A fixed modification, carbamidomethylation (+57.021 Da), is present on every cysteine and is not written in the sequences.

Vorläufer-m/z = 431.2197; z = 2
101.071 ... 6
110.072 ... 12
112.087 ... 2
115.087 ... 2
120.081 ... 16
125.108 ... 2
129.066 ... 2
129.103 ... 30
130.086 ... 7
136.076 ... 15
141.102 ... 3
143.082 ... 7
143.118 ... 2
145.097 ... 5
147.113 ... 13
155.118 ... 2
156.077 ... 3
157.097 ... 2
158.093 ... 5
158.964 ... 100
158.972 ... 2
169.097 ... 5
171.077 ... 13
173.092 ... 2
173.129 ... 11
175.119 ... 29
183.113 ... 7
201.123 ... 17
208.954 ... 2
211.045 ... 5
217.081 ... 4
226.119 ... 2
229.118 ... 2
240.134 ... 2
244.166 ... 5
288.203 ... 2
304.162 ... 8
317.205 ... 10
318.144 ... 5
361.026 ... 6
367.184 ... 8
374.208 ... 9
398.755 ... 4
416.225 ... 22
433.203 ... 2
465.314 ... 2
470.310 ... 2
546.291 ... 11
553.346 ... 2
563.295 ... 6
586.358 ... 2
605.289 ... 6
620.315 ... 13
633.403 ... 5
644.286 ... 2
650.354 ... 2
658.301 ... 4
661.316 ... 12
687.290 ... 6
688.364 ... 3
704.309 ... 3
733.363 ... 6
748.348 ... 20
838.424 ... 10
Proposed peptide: LSDIEER, probability 50%; or ISDLEER, probability 50%
Precursor neutral mass: 860.425 Da
Fragment annotation (best match): y1 = 175.12, y6 = 748.35, b2 = 201.12, y5 = 661.32, y4 = 546.29, a2 = 173.13, y2 = 304.16, b2-H2O = 183.11, y1-NH3 = 158.09, y5-NH3 = 644.29, Imm-R-NH3 = 112.09, y3 = 433.20

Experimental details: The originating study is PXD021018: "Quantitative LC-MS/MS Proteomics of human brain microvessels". Organism of origin: Homo sapiens. The sample: material: brain microvessels; extract: tryptic peptides (FASP). The sample was digested using trypsin. Mass spectrometer Q Exactive HF, fragmentation HCD.